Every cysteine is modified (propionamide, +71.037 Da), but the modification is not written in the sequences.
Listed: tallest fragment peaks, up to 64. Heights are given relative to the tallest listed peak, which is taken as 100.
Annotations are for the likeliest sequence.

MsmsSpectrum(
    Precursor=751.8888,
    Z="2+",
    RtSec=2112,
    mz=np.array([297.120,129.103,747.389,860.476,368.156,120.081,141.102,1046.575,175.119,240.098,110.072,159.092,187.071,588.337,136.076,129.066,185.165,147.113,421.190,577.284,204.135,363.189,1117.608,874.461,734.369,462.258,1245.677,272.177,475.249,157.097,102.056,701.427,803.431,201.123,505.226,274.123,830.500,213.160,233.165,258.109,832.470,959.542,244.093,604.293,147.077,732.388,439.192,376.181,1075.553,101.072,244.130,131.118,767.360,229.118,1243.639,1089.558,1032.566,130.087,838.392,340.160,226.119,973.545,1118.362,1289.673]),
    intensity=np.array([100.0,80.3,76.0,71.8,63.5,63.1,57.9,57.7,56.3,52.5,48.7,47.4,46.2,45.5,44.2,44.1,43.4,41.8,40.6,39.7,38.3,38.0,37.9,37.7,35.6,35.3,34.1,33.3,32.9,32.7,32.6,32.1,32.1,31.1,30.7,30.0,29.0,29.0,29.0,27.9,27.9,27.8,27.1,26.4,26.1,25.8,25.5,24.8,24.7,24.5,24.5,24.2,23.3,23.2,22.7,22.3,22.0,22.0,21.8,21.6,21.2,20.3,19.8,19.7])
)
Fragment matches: imm. Q 101.072, a1 102.056, y1-H2O 129.103, y1-NH3 130.087, y1 147.113, b2-H2O 240.098, b2 258.109, b3-H2O 297.120, y3 363.189, b4-H2O 368.156, b5-H2O 439.192, y4 462.258, y5 577.284, y7 747.389, y8 860.476, y9 959.542, y10 1046.575, y11 1117.608, y13 1245.677
Candidate sequences:
* EQGAASVLGLDVSEK (confidence 0.99)
Modifications: none; Formula: C63H107N17O25; Bond coverage: 10 of 14; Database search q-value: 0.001; Stretches of unproven order: E1-Q2, G3-A4, G9-L10, S13-E14
Probable second peptide in the scan: IFGPSQAAAQLEGSK (2+, m/z 752.40): y7 732.388, y8 803.431, y9 874.461, y11 1089.558

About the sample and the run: Digestion: trypsin. Note that the instrument was Q Exactive.